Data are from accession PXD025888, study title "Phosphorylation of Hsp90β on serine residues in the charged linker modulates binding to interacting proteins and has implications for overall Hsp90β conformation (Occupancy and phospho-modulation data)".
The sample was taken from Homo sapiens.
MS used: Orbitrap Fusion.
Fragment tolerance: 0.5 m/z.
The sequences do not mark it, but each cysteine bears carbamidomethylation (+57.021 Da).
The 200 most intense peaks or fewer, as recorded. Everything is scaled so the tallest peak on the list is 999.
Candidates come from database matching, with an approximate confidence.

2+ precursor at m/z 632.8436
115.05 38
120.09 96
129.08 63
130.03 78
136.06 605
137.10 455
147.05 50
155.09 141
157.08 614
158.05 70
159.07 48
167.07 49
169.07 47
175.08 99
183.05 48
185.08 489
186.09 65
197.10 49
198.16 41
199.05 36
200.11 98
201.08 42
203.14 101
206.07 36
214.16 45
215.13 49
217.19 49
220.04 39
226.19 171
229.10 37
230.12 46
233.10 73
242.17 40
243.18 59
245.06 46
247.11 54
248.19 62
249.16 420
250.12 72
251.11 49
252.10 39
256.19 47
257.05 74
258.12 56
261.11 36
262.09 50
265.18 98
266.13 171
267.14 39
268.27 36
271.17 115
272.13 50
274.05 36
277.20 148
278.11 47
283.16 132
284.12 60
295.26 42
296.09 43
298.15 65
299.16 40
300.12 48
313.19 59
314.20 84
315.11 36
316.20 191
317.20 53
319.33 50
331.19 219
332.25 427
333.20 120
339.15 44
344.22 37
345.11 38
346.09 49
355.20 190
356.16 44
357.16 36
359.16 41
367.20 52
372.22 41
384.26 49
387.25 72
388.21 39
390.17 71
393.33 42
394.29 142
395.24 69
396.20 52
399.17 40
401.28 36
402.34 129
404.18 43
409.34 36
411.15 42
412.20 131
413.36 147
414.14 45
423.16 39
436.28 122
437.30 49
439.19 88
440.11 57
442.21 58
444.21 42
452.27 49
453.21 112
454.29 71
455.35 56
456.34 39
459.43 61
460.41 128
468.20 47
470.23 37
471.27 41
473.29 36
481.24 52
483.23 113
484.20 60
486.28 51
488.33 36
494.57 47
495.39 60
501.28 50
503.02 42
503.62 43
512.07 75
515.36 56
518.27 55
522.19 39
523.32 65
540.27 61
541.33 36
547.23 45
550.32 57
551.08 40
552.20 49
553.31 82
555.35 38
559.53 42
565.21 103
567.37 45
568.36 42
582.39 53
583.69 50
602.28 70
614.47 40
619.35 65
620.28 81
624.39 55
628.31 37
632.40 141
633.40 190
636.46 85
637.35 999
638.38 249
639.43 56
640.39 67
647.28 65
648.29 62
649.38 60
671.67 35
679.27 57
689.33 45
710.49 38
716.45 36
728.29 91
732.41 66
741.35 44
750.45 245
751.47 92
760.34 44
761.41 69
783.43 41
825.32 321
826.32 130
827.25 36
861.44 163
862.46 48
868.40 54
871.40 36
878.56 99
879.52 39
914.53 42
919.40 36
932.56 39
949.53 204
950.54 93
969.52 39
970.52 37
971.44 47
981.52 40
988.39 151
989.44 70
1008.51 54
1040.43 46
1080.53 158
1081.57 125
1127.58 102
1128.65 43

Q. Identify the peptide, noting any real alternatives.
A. AIMAQLPQEQK[Label:13C(6)15N(2)] (confidence 0.99)

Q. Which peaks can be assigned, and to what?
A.
y_1: 155.09
y_2: 283.16
y_3: 412.20
y_4: 540.27
y_5: 637.35
y_6: 750.45
y_7: 878.56
y_8: 949.53
y_9: 1080.53
b_2: 185.08
b_3: 316.20
b_4: 387.25
b_5: 515.36
b_6: 628.31
y_2-18: 265.18
y_2-17: 266.13
y_5-18: 619.35
y_5-17: 620.28
y_6-18: 732.41
y_7-17: 861.44
b_3-18: 298.15
a_2: 157.08
y_5+i: 638.38
y_6+i: 751.47
y_7-17+i: 862.46
y_7+i: 879.52
y_8+i: 950.54
y_9+i: 1081.57

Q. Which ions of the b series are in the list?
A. b2, b3, b4, b5 and b6.

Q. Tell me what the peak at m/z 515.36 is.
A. The ion at m/z 515.36 is b_5, corresponding to the first 5 residues (AIMAQ), charge 1+.

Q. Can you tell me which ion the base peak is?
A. Identity of m/z 637.35: y_5 - the last 5 residues (PQEQK), charge 1+.